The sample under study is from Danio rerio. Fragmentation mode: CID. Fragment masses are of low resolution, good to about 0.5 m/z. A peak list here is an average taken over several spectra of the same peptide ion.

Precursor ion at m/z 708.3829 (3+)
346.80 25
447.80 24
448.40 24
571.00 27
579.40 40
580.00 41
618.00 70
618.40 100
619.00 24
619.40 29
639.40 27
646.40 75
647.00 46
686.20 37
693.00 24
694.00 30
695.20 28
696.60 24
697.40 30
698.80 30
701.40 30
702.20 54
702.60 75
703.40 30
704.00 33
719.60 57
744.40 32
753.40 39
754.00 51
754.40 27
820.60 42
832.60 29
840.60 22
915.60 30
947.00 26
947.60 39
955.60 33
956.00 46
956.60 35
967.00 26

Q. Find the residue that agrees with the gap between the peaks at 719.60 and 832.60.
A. The distance between the peaks is 113.00, which fits the residue mass of leucine or isoleucine (L/I), 113.08.

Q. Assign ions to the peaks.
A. {"y4": 448.40, "y6": 618.40, "y7": 719.60, "y8": 832.60, "y9": 947.60, "y11++": 579.40, "y17++": 820.60, "y19++": 956.00, "b13++": 646.40, "b15++": 753.40, "y7-H2O": 701.40, "y19-H2O++": 947.00, "prec-H2O+++": 702.60}

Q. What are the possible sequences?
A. VLDRPGPSSGPLDITGLTAEK
Confidence in the match: very high, 99%
Other candidates: nothing close

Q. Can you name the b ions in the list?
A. b13 and b15.

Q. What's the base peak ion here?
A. m/z 618.40 is identified as y6, representing the last 6 residues (GLTAEK), charge 1+.

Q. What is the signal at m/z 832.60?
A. The peak at m/z 832.60 is y8: the last 8 residues (ITGLTAEK), charge 1+.

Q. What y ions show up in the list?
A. y4, y6, y7, y8, y9, y11, y17 and y19.